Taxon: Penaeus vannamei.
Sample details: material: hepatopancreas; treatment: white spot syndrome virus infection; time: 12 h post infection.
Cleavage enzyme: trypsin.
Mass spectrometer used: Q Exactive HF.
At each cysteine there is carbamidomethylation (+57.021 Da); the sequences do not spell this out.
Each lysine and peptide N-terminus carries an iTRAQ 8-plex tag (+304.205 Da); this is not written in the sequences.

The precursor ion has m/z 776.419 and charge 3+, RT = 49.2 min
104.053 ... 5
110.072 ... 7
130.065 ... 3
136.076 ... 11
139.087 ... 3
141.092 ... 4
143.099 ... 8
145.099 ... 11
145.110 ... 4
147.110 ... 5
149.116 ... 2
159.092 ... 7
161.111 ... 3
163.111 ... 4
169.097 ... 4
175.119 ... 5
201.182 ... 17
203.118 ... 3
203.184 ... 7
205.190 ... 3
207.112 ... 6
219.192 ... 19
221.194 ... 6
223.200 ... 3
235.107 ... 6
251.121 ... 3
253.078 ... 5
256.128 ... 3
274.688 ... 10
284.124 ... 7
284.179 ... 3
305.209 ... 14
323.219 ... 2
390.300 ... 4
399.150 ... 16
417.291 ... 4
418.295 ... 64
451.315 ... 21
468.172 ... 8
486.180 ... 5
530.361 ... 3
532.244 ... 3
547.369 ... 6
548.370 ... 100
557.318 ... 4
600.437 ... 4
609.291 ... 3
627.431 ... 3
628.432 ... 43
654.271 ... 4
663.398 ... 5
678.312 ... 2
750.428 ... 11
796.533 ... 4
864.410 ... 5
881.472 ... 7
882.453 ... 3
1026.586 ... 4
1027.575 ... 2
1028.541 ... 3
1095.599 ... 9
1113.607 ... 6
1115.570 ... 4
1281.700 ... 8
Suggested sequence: LPLPADDSVSFMSDPK (99%)
Modified residues: only the fixed ones
Formula: C90[13C]14H167N23[15N]2O32S
Calculated mass: 2326.2340 Da
Intensity explained: 66%
Bond coverage: 12 of 15
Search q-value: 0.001
Observed mass: 2326.235 Da
Order taken from the database: P2-L3, P4-A5
Marked peaks:
y1 451.315
y2 548.370
y2^2 274.688
y3 663.398
y4 750.428
y5 881.472
y6 1028.541
y7 1115.570
b1 418.295
b3 628.432
b5 796.533
b7 1026.586
b8 1113.607
y2-H2O 530.361
b8-H2O 1095.599
b10-H2O 1281.700
a1 390.300
a3 600.437
int. PA 169.097
int. SF-CO 207.112
int. SF 235.107
int. PAD 284.124
int. PADD 399.150
int. PADDS 486.180
int. PLPADD 609.291
imm M 104.053
tag ion 305.209